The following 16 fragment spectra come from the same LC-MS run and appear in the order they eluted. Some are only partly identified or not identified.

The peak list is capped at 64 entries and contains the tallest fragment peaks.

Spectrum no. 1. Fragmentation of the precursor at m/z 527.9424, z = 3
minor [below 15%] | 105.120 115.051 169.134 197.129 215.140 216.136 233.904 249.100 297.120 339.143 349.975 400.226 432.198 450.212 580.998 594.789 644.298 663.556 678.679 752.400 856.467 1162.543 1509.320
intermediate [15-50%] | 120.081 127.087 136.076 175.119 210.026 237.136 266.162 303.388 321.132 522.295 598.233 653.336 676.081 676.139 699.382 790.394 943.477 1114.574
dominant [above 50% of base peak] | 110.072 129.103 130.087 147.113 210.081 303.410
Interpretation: SNHKPVQHMEFVK isolated at M+1 (0.99)
Modified residues: none
Formula: C70H109N21O19S
Calculated mass: 1579.7929 Da
Backbone bonds with an ion: 7 of 12
Marked peaks:
  147.113 y1
  197.129 y3²⁺
  522.295 y4
  653.336 y5
  790.394 y6
  1114.574 y9
  339.143 b3
  594.789 b10²⁺
  129.103 y1-H2O
  130.087 y1-NH3
  321.132 b3-H2O
  450.212 b4-NH3
  110.072 imm. H
  120.081 imm. F

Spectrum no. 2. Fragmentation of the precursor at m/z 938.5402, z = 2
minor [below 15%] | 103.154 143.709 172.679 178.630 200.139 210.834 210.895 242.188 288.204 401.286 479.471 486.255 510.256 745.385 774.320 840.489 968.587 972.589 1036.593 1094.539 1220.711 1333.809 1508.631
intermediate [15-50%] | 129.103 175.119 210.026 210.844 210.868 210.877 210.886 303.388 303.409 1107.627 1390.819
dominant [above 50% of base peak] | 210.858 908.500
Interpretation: LKEN(deam)GLLAKPTHGDIIR (0.98)
Modified residues: deamidation on N4
Formula: C83H142N24O25
Calculated mass: 1875.0578 Da
Precursor mass error: +4.3 ppm
Backbone bonds with an ion: 10 of 16
Marked peaks:
  175.119 y1
  288.204 y2
  401.286 y3
  908.500 y8
  1036.593 y9
  1107.627 y10
  1220.711 y11
  1333.809 y12
  1390.819 y13
  242.188 b2
  486.255 b4
  840.489 b8
  968.587 b9

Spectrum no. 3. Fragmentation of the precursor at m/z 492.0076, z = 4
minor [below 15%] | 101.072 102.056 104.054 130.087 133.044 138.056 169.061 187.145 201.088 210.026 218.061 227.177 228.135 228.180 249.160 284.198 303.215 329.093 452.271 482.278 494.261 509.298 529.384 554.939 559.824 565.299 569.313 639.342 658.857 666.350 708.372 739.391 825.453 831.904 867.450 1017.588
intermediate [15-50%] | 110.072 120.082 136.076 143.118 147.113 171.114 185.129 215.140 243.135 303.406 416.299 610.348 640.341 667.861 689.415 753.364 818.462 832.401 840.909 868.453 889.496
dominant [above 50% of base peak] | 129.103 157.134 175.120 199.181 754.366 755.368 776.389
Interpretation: VAIEGC(cam)DTTKAEC(cam)ILKR isolated at M+1 (0.99)
Modified residues: carbamidomethylation on C6 and carbamidomethylation on C13
Formula: C81H142N24O28S2
Calculated mass: 1962.9867 Da
Backbone bonds with an ion: 14 of 16
Marked peaks:
  175.120 y1
  303.215 y2
  416.299 y3
  529.384 y4
  689.415 y5
  818.462 y6
  889.496 y7
  1017.588 y8
  509.298 y8²⁺
  559.824 y9²⁺
  610.348 y10²⁺
  667.861 y11²⁺
  776.389 y13²⁺
  840.909 y14²⁺
  171.114 b2
  284.198 b3
  658.857 y11-H2O²⁺
  831.904 y14-H2O²⁺
  832.401 y14-NH3²⁺
  143.118 a2
  102.056 imm. E
  133.044 imm. C(cam)

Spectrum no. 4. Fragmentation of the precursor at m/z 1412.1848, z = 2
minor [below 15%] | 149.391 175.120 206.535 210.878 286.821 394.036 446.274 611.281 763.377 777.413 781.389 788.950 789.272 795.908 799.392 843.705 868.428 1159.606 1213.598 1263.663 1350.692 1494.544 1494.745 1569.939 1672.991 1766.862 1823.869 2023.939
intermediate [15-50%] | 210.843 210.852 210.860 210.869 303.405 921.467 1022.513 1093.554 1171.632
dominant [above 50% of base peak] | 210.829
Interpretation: ASTGSGPAGLSGGGPSSGSSGIATGSTTESALR isolated at M+1 (0.90)
Modified residues: none
Formula: C112H188N36O49
Calculated mass: 2821.3326 Da
Backbone bonds with an ion: 10 of 32
Marked peaks:
  175.120 y1
  446.274 y4
  777.413 y7
  921.467 y9
  1022.513 y10
  1093.554 y11
  1263.663 y13
  1350.692 y14
  1494.745 y16
  799.392 b10
  611.281 b8-H2O
  781.389 b10-H2O

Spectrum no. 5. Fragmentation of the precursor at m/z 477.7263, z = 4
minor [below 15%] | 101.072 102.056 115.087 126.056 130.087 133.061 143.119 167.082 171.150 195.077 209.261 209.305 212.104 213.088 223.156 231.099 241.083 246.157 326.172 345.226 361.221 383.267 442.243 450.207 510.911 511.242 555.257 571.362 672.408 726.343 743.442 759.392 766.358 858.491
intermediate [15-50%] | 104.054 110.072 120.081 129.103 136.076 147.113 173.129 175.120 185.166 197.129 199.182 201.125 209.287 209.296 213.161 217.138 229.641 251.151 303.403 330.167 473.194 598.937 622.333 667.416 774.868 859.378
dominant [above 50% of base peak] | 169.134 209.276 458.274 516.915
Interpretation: IMDPNIIGQEHYNVAR + a calcium ion in place of two protons (+37.947 Da) (site open) (0.90)
Marked peaks:
  175.120 y1
  246.157 y2
  345.226 y3
  622.333 y5
  759.392 y6
  726.343 y12²⁺
  774.868 y13²⁺
  516.915 y13³⁺
  555.257 y14³⁺
  598.937 y15³⁺
  442.243 y4-NH3
  766.358 y13-NH3²⁺
  217.138 a2
  101.072 imm. Q
  104.054 imm. M
  110.072 imm. H
  136.076 imm. Y

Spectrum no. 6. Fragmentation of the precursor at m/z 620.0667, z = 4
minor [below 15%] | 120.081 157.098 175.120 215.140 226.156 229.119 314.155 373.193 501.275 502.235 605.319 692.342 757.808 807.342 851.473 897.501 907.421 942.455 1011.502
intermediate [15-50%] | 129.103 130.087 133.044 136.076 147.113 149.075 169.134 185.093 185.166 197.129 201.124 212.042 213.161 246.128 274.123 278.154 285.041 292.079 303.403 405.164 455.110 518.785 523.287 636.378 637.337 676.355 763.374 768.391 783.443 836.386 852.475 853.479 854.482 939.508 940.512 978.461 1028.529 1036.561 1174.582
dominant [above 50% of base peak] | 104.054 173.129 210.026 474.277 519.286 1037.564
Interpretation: MC(cam)LVEVEKSPKPVAAC(cam)AMPVMK isolated at M+2 (0.99)
Modified residues: carbamidomethylation on C2 and carbamidomethylation on C16
Formula: C106H183N27O30S5
Calculated mass: 2474.2228 Da
Backbone bonds with an ion: 11 of 21
Marked peaks:
  147.113 y1
  278.154 y2
  474.277 y4
  605.319 y5
  676.355 y6
  836.386 y7
  907.421 y8
  978.461 y9
  1174.582 y11
  292.079 b2
  405.164 b3
  129.103 y1-H2O
  130.087 y1-NH3
  373.193 internal C(cam)LV
  502.235 internal C(cam)LVE
  104.054 imm. M
  133.044 imm. C(cam)

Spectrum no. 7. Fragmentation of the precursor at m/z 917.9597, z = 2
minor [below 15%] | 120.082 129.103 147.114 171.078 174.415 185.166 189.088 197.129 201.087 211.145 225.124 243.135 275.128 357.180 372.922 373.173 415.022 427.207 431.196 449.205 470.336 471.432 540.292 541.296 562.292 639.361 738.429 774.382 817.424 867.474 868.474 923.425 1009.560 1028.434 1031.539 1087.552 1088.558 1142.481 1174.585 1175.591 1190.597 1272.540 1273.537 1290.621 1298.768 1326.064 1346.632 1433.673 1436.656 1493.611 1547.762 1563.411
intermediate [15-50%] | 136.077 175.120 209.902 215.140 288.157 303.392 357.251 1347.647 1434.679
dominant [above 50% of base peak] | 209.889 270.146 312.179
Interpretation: TSVLSGDSGYEVVLDHR isolated at M+1 (0.99)
Modified residues: none
Formula: C78H124N22O29
Calculated mass: 1832.8905 Da
Backbone bonds with an ion: 13 of 16
Marked peaks:
  175.120 y1
  312.179 y2
  427.207 y3
  540.292 y4
  639.361 y5
  738.429 y6
  867.474 y7
  1087.552 y9
  1174.585 y10
  1346.632 y12
  1433.673 y13
  189.088 b2
  288.157 b3
  171.078 b2-H2O
  270.146 b3-H2O
  373.173 internal LSGD
  449.205 internal GYEV
  136.077 imm. Y
  541.296 y4 iso1
  868.474 y7 iso1
  1088.558 y9 iso1
  1175.591 y10 iso1
  1347.647 y12 iso1
  1434.679 y13 iso1

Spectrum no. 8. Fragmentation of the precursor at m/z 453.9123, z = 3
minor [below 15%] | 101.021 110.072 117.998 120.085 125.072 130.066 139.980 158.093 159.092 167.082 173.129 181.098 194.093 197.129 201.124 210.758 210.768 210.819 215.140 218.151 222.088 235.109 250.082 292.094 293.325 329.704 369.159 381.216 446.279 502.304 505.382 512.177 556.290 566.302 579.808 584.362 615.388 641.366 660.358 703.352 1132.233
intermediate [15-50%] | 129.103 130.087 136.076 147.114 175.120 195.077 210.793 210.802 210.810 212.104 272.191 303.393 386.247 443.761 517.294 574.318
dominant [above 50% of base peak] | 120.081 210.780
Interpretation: NPNFDLDVLRR isolated at M+1 (0.99)
Modified residues: none
Formula: C59H95N19O18
Calculated mass: 1357.7102 Da
Backbone bonds with an ion: 7 of 10
Marked peaks:
  175.120 y1
  272.191 y4²⁺
  329.704 y5²⁺
  386.247 y6²⁺
  443.761 y7²⁺
  517.294 y8²⁺
  574.318 y9²⁺
  212.104 b2
  158.093 y1-NH3
  194.093 b2-H2O
  195.077 b2-NH3
  120.081 imm. F

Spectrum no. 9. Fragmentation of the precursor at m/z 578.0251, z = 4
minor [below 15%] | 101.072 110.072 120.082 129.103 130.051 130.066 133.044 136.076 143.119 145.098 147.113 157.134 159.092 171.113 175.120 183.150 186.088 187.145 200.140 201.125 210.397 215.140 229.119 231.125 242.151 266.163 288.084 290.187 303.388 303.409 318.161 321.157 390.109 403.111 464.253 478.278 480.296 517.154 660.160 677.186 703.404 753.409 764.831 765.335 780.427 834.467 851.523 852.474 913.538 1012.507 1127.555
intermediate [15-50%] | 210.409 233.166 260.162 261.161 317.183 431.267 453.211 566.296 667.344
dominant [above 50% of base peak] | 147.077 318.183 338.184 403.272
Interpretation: KHTLSWVC(cam)NDN(deam)GDITLDYR isolated at M+1 (0.75); or KHTLSWVC(cam)N(deam)DNGDITLDYR isolated at M+1 (0.15)
Marked peaks, taking the likeliest candidate:
  175.120 y1
  338.184 y2
  453.211 y3
  566.296 y4
  667.344 y5
  780.427 y6
  266.163 b2
  480.296 b4
  753.409 b6
  852.474 b7
  1012.507 b8
  764.831 b13²⁺
  321.157 y2-NH3
  834.467 b7-H2O
  288.084 internal DN(deam)G
  390.109 internal C(cam)ND
  403.111 internal DN(deam)GD
  110.072 imm. H
  133.044 imm. C(cam)
  136.076 imm. Y
  159.092 imm. W
  765.335 b13²⁺ iso1

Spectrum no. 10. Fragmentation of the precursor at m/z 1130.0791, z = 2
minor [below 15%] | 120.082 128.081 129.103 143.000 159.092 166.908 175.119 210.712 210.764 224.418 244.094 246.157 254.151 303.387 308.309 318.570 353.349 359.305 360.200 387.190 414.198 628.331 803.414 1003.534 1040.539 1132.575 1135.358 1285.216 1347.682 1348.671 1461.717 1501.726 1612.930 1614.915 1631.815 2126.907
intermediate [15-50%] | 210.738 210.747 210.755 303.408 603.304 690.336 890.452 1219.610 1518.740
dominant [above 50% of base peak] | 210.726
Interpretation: not identified

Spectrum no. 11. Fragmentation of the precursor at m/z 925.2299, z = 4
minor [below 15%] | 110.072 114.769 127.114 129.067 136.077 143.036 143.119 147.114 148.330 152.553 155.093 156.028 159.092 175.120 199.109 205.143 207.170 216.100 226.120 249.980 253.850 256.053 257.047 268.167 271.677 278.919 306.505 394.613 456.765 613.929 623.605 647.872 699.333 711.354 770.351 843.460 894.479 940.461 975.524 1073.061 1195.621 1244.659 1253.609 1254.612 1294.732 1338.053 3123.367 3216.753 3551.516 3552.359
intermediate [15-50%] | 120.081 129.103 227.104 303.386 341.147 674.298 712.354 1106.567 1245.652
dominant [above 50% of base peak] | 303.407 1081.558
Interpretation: GLPENPNAFGPLTNLPDYTYLDGRPTPLGANQKR isolated at M+1 (0.50)
Marked peaks:
  175.120 y1
  1294.732 y12
  647.872 y12²⁺
  843.460 y15²⁺
  975.524 y17²⁺
  1081.558 y19²⁺
  1245.652 y22²⁺
  268.167 b3
  940.461 b9
  143.119 a2
  341.147 internal PEN
  120.081 imm. F
  136.077 imm. Y

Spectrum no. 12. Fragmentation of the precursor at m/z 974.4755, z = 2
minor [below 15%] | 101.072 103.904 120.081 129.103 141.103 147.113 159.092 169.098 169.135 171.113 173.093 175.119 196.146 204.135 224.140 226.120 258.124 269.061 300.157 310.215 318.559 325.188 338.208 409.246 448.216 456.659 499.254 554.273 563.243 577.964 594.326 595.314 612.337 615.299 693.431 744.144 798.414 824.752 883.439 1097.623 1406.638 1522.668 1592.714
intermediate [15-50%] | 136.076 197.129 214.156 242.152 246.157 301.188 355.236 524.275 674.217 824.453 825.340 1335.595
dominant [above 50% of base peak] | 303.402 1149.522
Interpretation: QLIADAWPQVFDDSDAR isolated at M+1 (0.99)
Modified residues: none
Formula: C86H127N23O29
Calculated mass: 1945.9170 Da
Backbone bonds with an ion: 10 of 16
Marked peaks:
  175.119 y1
  246.157 y2
  448.216 y4
  563.243 y5
  825.340 y7
  1149.522 y10
  1335.595 y11
  1406.638 y12
  1592.714 y14
  242.152 b2
  355.236 b3
  612.337 b6
  798.414 b7
  224.140 b2-H2O
  338.208 b3-NH3
  409.246 b4-NH3
  524.275 b5-NH3
  594.326 b6-H2O
  595.314 b6-NH3
  101.072 a1
  214.156 a2
  226.120 internal PQ
  258.124 internal AW
  300.157 internal IAD
  325.188 internal PQV
  120.081 imm. F
  159.092 imm. W

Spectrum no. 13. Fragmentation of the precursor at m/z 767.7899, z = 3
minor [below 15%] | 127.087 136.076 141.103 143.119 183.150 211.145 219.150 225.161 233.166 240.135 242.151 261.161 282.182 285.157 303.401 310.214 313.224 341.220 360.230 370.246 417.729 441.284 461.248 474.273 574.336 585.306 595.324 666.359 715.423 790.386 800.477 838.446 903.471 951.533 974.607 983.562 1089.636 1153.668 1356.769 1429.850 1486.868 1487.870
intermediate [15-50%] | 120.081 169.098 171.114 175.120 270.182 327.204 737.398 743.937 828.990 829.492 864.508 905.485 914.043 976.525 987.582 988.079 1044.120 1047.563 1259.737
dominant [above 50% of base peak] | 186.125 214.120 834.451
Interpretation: NVIFVAGLGGIGLDTSKELLKR isolated at M+1 (0.99)
Modified residues: none
Formula: C104H178N28O30
Calculated mass: 2299.3264 Da
Backbone bonds with an ion: 12 of 21
Marked peaks:
  175.120 y1
  974.607 y8
  1089.636 y9
  1259.737 y11
  1429.850 y13
  715.423 y13²⁺
  1486.868 y14
  743.937 y14²⁺
  800.477 y15²⁺
  828.990 y16²⁺
  864.508 y17²⁺
  914.043 y18²⁺
  987.582 y19²⁺
  1044.120 y20²⁺
  214.120 b2
  327.204 b3
  474.273 b4
  186.125 a2
  143.119 internal VA-CO
  171.114 internal VA
  233.166 internal IF-CO
  242.151 internal AGL
  261.161 internal IF
  285.157 internal GLGG
  341.220 internal VAGL
  360.230 internal VIF
  120.081 imm. F
  829.492 y16²⁺ iso1
  988.079 y19²⁺ iso1
  1487.870 y14 iso1

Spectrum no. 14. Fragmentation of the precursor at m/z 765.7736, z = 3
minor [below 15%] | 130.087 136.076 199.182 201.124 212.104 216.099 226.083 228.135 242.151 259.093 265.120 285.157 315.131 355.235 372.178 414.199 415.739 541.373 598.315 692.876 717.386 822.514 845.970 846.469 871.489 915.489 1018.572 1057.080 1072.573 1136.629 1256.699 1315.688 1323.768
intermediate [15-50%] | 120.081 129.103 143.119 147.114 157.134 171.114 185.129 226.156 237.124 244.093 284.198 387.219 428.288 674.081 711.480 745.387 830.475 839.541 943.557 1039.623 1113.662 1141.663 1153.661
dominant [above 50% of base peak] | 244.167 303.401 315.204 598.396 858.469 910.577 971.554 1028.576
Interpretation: VMRPNFLIGLNEAQLGIIAPK isolated at M+1 (0.90)
Modified residues: none
Formula: C105H176N28O27S
Calculated mass: 2293.2980 Da
Backbone bonds with an ion: 17 of 20
Marked peaks:
  147.114 y1
  244.167 y2
  315.204 y3
  428.288 y4
  541.373 y5
  598.396 y6
  711.480 y7
  839.541 y8
  910.577 y9
  1039.623 y10
  1153.661 y11
  1323.768 y13
  387.219 b3
  598.315 b5
  745.387 b6
  858.469 b7
  971.554 b8
  1028.576 b9
  1141.663 b10
  692.876 b12²⁺
  129.103 y1-H2O
  130.087 y1-NH3
  226.156 y2-H2O
  822.514 y8-NH3
  1136.629 y11-NH3
  717.386 a6
  830.475 a7
  943.557 a8
  1113.662 a10
  143.119 internal IG-CO
  157.134 internal IA-CO
  171.114 internal IG
  185.129 internal IA
  212.104 internal PN
  216.099 internal NE-CO
  226.083 internal NE-H2O
  228.135 internal LN
  242.151 internal QL
  244.093 internal NE
  284.198 internal LIG
  285.157 internal GLN
  315.131 internal NEA
  355.235 internal GIIA
  414.199 internal GLNE
  120.081 imm. F

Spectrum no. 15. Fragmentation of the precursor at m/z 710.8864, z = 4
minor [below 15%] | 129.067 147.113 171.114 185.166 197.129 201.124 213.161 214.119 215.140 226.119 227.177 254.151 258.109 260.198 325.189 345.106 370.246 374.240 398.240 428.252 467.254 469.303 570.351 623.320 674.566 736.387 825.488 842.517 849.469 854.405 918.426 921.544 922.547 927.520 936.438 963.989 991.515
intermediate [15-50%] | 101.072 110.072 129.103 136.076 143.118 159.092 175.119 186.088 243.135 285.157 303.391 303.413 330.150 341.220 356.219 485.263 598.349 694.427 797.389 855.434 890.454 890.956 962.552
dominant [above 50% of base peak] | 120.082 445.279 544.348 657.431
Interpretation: AGLTLKDIDSWEIHEAFAGQIVANLK isolated at M+1 (0.90)
Modified residues: none
Formula: C129H203N33O39
Calculated mass: 2838.4916 Da
Backbone bonds with an ion: 11 of 25
Marked peaks:
  147.113 y1
  260.198 y2
  374.240 y3
  445.279 y4
  544.348 y5
  657.431 y6
  842.517 y8
  129.067 b2
  927.520 b9
  890.454 b16²⁺
  963.989 b17²⁺
  129.103 y1-H2O
  428.252 y4-NH3
  825.488 y8-NH3
  325.189 b4-H2O
  398.240 b8-NH3²⁺
  101.072 a2
  285.157 internal VAN
  341.220 internal QIV
  110.072 imm. H
  120.082 imm. F
  159.092 imm. W
  890.956 b16²⁺ iso1

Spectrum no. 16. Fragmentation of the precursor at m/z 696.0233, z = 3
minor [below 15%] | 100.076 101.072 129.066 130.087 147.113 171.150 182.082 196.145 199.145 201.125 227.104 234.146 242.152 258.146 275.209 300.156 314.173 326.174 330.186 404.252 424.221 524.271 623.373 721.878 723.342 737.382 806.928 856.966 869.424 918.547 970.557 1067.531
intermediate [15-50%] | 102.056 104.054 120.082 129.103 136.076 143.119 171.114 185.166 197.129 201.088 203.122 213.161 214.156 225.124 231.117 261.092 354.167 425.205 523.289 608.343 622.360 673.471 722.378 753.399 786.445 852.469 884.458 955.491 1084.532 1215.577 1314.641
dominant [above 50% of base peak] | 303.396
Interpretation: QLEAVVMVMEAFEGFEKK isolated at M+1 (0.99)
Modified residues: none
Formula: C94H149N21O28S2
Calculated mass: 2084.0322 Da
Backbone bonds with an ion: 12 of 17
Marked peaks:
  147.113 y1
  275.209 y2
  404.252 y3
  608.343 y5
  737.382 y6
  884.458 y7
  955.491 y8
  1084.532 y9
  1215.577 y10
  1314.641 y11
  723.342 y12²⁺
  242.152 b2
  129.103 y1-H2O
  130.087 y1-NH3
  225.124 b2-NH3
  354.167 b3-NH3
  424.221 b4-H2O
  425.205 b4-NH3
  523.289 b5-H2O
  524.271 b5-NH3
  622.360 b6-H2O
  753.399 b7-H2O
  852.469 b8-H2O
  101.072 a1
  214.156 a2
  143.119 internal AV-CO
  171.114 internal AV
  171.150 internal VV-CO
  199.145 internal VV
  201.088 internal EA
  203.122 internal VM-CO
  231.117 internal VM
  258.146 internal EK
  261.092 internal ME
  300.156 internal EAV
  314.173 internal LEA
  330.186 internal VVM
  102.056 imm. E
  104.054 imm. M
  120.082 imm. F

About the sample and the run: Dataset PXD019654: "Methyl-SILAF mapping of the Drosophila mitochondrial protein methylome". The biological material was derived from Drosophila melanogaster. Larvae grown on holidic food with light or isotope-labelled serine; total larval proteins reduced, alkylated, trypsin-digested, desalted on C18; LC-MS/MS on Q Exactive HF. Enzyme used for proteolysis: trypsin. How were the ions fragmented? By HCD.